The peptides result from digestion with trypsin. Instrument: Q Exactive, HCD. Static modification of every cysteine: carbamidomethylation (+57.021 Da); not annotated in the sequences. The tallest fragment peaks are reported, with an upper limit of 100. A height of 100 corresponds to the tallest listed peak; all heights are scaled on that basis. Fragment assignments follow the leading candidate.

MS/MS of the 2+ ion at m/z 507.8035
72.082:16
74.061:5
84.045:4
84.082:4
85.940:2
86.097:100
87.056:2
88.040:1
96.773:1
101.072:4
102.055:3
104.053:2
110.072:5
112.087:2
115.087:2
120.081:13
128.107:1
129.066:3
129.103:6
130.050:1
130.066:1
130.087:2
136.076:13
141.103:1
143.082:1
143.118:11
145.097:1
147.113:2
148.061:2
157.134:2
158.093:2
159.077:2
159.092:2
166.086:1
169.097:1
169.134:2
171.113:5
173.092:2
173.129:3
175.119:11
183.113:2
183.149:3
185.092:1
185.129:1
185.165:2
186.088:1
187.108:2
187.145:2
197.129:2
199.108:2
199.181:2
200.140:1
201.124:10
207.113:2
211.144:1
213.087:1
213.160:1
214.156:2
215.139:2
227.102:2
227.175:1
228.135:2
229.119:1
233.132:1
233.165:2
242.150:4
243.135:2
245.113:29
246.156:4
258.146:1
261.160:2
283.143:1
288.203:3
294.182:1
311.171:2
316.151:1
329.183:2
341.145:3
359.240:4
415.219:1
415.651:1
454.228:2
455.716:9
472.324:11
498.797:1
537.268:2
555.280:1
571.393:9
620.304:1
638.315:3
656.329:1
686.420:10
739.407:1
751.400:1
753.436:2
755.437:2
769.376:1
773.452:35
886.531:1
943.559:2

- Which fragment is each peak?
  m/z 72.082: immonium V
m/z 86.097: immonium L/I
m/z 88.040: immonium D
m/z 101.072: a_2
m/z 112.087: immonium R-NH3
m/z 129.066: b_2
m/z 143.118: int. GI-CO
m/z 157.134: int. IA-CO
m/z 158.093: y_1-NH3
m/z 171.113: int. GI
m/z 173.129: int. IS-CO
m/z 175.119: y_1
m/z 183.113: int. IS-H2O
m/z 185.129: int. IA
m/z 185.165: int. VL-CO
m/z 199.181: int. LI-CO
m/z 201.124: int. IS
m/z 213.160: int. VL
m/z 214.156: a_3
m/z 227.175: int. LI
m/z 242.150: b_3
m/z 246.156: y_2
m/z 258.146: int. GIS
m/z 311.171: b_4-H2O
m/z 316.151: int. ISD
m/z 329.183: b_4
m/z 359.240: y_3
m/z 415.219: int. ISDV
m/z 472.324: y_4
m/z 498.797: precursor-H2O^2
m/z 571.393: y_5
m/z 686.420: y_6
m/z 755.437: y_7-H2O
m/z 773.452: y_7
m/z 886.531: y_8
m/z 943.559: y_9

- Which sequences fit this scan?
  AGISDVLIAR
Est. probability: 99%

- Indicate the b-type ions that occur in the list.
  b2, b3 and b4.

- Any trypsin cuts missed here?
  None present.